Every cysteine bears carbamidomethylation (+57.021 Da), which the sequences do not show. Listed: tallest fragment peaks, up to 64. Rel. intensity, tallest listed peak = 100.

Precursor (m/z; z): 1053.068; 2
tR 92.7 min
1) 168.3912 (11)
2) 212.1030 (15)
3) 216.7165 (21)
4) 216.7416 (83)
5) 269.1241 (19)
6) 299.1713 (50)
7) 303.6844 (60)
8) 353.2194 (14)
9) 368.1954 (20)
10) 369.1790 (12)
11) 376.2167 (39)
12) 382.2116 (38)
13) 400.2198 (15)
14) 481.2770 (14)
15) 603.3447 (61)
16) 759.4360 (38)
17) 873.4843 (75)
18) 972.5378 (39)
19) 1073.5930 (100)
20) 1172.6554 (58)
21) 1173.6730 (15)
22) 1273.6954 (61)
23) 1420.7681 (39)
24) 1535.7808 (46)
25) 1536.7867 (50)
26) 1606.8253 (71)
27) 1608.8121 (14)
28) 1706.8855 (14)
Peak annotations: y_4+ = 376.22; y_6+ +NL = 603.34; y_8+ +GV = 759.44; y_9+ +N = 873.48; y_10+ +V = 972.54; y_11+ +T = 1073.59; y_12+ +V = 1172.66; y_13+ +T = 1273.70; y_14+ +F = 1420.77; y_15+ +D = 1535.78; y_16+ +A = 1606.83; b_3+ +IGQ = 299.17; b_4+ +T = 400.22; b_4-H2O+ = 382.21; b_5-H2O+ = 481.28; y_15+ isotope = 1536.79
Best hit: IGQTVADFTVTVNGVNLSAAK
Confidence in the match: 0.99
Modified residues: none | Calculated mass: 2104.1164 Da | Explained intensity: 73% | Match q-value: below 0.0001 | Protein match: Phosphoribosylformylglycinamidine synthase (IGS65_007835, A0AAX1K1G7) | Residues: 913-933

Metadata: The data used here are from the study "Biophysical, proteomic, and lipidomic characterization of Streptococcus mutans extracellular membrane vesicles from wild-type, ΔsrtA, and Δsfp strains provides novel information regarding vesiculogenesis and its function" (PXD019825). The sample originates from Streptococcus mutans serotype C. Recorded for this sample: material: cytoplasmic membrane; medium: Terleckyj defined medium; genotype: wild type. The digestion used trypsin. Data were collected on Q Exactive HF.